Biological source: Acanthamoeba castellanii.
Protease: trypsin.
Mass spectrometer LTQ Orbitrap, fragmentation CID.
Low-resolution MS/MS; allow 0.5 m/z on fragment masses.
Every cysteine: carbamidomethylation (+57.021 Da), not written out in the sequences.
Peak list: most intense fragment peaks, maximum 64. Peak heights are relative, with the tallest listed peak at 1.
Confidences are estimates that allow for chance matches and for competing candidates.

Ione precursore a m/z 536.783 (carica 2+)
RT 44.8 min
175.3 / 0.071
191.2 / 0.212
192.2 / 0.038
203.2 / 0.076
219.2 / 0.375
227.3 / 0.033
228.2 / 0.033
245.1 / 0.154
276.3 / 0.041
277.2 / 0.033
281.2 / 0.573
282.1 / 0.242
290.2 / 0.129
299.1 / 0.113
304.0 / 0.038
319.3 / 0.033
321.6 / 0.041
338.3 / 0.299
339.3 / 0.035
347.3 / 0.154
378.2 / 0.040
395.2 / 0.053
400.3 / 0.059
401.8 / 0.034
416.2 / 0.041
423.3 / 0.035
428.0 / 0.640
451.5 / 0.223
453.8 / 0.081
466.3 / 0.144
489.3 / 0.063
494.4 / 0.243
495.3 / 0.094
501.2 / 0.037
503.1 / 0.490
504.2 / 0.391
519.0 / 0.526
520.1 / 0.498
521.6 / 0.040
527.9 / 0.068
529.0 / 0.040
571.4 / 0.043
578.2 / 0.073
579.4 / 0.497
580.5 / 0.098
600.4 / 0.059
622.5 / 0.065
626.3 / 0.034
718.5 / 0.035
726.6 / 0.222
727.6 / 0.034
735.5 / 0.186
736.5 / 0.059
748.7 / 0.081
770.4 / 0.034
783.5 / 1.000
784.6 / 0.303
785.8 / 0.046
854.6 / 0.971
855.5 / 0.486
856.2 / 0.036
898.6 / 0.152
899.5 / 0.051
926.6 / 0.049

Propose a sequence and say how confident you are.
FAAGFQIYR (99%)

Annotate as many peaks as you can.
y1 = 175.3, a2 = 191.2, b2 = 219.2, b3 = 290.2, y2 = 338.3, b4 = 347.3, y7++ = 428.0, y3 = 451.5, a5 = 466.3, b5 = 494.4, b5 isotope = 495.3, p-H2O++ = 527.9, y4 = 579.4, y4 isotope = 580.5, b6 = 622.5, b7-NH3 = 718.5, y5 = 726.6, y5 isotope = 727.6, b7 = 735.5, b7 isotope = 736.5, y6 = 783.5, y6 isotope = 784.6, y7 = 854.6, y7 isotope = 855.5, b8 = 898.6, b8 isotope = 899.5